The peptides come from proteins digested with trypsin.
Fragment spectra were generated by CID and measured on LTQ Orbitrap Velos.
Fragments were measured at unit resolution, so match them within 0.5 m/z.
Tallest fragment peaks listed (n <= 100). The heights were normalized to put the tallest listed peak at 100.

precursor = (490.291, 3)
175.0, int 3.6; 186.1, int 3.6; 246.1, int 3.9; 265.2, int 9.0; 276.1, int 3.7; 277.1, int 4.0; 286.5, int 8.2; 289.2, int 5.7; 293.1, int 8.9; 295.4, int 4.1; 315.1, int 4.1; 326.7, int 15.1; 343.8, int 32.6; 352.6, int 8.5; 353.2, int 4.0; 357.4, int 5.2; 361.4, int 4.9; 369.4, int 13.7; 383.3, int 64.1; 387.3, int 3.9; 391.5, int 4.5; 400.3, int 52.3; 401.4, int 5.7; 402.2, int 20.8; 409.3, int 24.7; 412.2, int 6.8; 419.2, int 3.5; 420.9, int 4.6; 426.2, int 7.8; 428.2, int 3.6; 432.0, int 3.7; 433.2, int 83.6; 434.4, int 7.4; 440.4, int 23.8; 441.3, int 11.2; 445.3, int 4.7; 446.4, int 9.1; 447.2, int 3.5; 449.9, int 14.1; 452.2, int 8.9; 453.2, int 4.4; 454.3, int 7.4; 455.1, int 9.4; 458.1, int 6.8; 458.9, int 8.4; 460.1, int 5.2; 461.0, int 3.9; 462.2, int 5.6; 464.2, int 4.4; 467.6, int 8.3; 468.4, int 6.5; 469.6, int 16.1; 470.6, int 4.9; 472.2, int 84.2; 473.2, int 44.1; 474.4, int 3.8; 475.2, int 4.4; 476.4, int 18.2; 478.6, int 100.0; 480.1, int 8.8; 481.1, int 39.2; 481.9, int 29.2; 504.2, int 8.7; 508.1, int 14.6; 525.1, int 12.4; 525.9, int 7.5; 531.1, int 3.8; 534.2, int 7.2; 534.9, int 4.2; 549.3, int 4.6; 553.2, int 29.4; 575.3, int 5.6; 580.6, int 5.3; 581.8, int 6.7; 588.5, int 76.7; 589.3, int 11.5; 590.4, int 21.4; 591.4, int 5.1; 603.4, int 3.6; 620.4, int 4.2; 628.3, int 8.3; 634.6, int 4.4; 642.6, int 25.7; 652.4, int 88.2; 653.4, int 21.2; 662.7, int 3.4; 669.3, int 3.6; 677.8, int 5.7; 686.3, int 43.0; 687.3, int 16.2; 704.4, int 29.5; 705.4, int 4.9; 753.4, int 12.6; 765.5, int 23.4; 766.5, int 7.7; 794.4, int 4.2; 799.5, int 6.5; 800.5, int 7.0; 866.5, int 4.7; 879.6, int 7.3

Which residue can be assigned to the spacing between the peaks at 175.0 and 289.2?
Gap of 114.2 observed, consistent with residue mass 114.0 for asparagine (N).

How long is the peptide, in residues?
Peptide length = 13 residues.

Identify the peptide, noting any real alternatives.
TRVPVVINTSLNR [firm, 99%]

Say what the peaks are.
652.4 [b6], 472.2 [y4-NH3], 383.3 [b7(2+)], 704.4 [y6], 553.2 [b5], 409.3 [y7(2+)], 440.4 [b8(2+)], 765.5 [b7], 590.4 [y5], 653.4 [b6+i], 402.2 [y3], 326.7 [b6(2+)], 449.9 [y8-H2O(2+)], 352.6 [y6(2+)], 458.9 [y8(2+)], 766.5 [b7+i], 454.3 [b4], 879.6 [b8], 289.2 [y2], 591.4 [y5+i], 705.4 [y6+i], 175.0 [y1]

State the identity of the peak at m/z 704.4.
That's y6 at m/z 704.4, in other words the last 6 residues (NTSLNR), charge 1+.

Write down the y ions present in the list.
y1, y2, y3, y5, y6, y7 and y8.